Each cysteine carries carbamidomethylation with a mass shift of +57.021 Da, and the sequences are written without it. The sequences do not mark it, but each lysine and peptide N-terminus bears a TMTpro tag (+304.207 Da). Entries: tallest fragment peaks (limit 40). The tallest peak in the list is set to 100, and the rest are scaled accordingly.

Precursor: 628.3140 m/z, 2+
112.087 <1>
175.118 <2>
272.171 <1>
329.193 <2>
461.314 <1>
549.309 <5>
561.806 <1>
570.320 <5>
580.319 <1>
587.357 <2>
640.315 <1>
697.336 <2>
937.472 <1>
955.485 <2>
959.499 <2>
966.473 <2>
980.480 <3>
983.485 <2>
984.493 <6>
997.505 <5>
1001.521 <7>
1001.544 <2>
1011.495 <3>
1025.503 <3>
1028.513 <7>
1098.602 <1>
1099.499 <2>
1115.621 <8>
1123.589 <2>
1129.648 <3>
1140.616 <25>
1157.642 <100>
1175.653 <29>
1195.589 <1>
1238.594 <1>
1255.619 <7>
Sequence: RGS[+79.9663]NQGPR
P(correct): 90%
Mods: phosphorylation on S3
Elemental formula: C41[13C]7H84N17[15N]2O18P
Calculated monoisotopic mass: 1254.6155 Da
Bond coverage: 4 of 7
Neutral mass: 1254.613 Da
Residues the ladder does not order: G2-Q5
Labelled peaks:
m/z 112.087: Imm-R-NH3
m/z 175.118: y1
m/z 272.171: y2
m/z 329.193: y3
m/z 461.314: b1
m/z 587.357: b3-H3PO4
m/z 640.315: y6-H3PO4
m/z 697.336: y7-H3PO4
m/z 1255.619: precursor

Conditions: Species sampled: Rattus norvegicus. Conditions of this sample: material: hippocampus; time: aged (70 weeks old at start); extract: phosphopeptide enrichment; tmt mix: ethanol gavage and water gavage rats; fraction: 4. Enzyme used for proteolysis: trypsin. Run on Q Exactive HF.